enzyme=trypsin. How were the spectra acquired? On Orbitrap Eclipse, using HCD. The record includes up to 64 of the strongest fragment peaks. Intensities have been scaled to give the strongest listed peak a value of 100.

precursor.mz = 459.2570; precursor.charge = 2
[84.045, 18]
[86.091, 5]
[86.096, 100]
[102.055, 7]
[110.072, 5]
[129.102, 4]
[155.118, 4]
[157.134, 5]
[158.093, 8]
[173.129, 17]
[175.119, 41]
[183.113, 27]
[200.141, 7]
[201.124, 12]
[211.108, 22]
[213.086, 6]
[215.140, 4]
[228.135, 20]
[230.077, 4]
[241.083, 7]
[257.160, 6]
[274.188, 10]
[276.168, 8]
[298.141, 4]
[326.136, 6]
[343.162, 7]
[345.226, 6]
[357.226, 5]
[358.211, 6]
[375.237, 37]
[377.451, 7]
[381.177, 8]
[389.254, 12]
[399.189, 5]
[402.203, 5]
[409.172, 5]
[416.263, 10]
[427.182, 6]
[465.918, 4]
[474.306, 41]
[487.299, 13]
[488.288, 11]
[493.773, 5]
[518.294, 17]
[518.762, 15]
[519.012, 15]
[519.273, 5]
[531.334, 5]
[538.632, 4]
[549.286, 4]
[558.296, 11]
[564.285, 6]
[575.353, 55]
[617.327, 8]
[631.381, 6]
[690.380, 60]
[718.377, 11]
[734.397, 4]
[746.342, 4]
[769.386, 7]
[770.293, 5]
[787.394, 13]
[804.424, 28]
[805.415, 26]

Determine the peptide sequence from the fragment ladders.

At charge 2+, a precursor m/z of 459.2570 gives a neutral mass of 916.499 Da.

Take water plus a proton (19.018) as the start and read the y series from the C-terminus:
y1 175.119: +156.101 = R
y2 274.188: +99.069 = V
y3 375.237: +101.049 = T
y4 474.306: +99.069 = V
y5 575.353: +101.047 = T
y6 690.380: +115.027 = D
y7 804.424: +114.044 = N
How far from the last y ion to MH+? 113.08 = L/I

From a start of one proton (1.007), the b ions read from the N-terminal end:
b2 228.135: +227.128 = a mass that would fit A + R, or L/I + N, or Q + V
b3 343.162: +115.027 = D

This spectrum was matched to LNDTVTVR, which has a computed mass of 916.498 Da. Note that the steps do not separate L from I.

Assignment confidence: firm, 99%
Fragment annotation: y1+ 175.119, y2+ 274.188, y3+ 375.237, y4+ 474.306, y5+ 575.353, y6+ 690.380, y7+ 804.424, b2+ 228.135, b3+ 343.162, y1-NH3+ 158.093, y2-NH3+ 257.160, y3-H2O+ 357.226, y3-NH3+ 358.211, y7-NH3+ 787.394, b2-NH3+ 211.108, b3-NH3+ 326.136, b4-NH3+ 427.182, a2+ 200.141, int. TV-CO 173.129, int. TV-H2O 183.113, int. TV 201.124, int. ND 230.077, imm L/I 86.096